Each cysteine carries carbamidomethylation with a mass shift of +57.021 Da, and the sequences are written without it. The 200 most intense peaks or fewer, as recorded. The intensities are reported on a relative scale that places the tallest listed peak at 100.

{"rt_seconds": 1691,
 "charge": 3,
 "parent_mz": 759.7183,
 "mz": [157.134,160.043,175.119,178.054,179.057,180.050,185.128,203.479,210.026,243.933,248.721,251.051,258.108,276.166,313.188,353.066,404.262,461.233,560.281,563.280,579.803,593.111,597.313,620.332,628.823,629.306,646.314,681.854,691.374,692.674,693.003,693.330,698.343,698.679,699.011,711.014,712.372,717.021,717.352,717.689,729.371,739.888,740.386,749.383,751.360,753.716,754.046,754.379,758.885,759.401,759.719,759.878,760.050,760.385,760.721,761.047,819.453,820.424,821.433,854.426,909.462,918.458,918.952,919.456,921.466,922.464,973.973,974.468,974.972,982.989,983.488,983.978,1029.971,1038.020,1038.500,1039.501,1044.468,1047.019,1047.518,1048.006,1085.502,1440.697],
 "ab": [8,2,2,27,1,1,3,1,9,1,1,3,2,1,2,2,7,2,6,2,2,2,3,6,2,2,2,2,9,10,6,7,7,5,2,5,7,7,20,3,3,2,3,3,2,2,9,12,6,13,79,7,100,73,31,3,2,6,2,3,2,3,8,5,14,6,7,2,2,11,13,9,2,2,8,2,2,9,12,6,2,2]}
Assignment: ALQEEIDRESGKTEASETRK
Estimated probability: 99%
Molecular formula: C92H157N29O38 | Protein match: Lysine-rich nucleolar protein 1 (KNOP1, Q1ED39) | Residues: 334-353 | Organism: Homo sapiens | Neutral mass: 2276.133 Da | Residues the ladder does not order: A1-L2, E5-D7, R8-E9, S10-K12, S16-E17, T18-K20
Peaks accounted for:
a2: 157.134
b2: 185.128
internal-QE: 258.108
b3: 313.188
y3: 404.262
y8++: 461.233
y11++: 597.313
y5: 620.332
y6: 691.374
y18+++: 698.343
y18+++ 13C: 698.679
y18+++ 13C2: 699.011
b13++: 729.371
y13++: 739.888
y13++ 13C: 740.386
prec-H2O+++: 753.716
prec-NH3+++: 754.046
prec-NH3+++ 13C: 754.379
prec+++: 759.719
prec+++ 13C: 760.050
prec+++ 13C2: 760.385
prec+++ 13C3: 760.721
y7: 820.424
y7 13C: 821.433
y16-H2O++: 909.462
y16++: 918.458
y8: 921.466
y8 13C: 922.464
y17-H2O++: 973.973
y17-H2O++ 13C: 974.468
y17-H2O++ 13C2: 974.972
y17++: 982.989
y17++ 13C: 983.488
y18-H2O++: 1038.020
y18-NH3++: 1038.500
y18++: 1047.019
y18++ 13C: 1047.518
b13-NH3: 1440.697

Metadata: The sample was prepared from Homo sapiens. The proteins underwent trypsin digestion. Tandem mass spectra were obtained by HCD.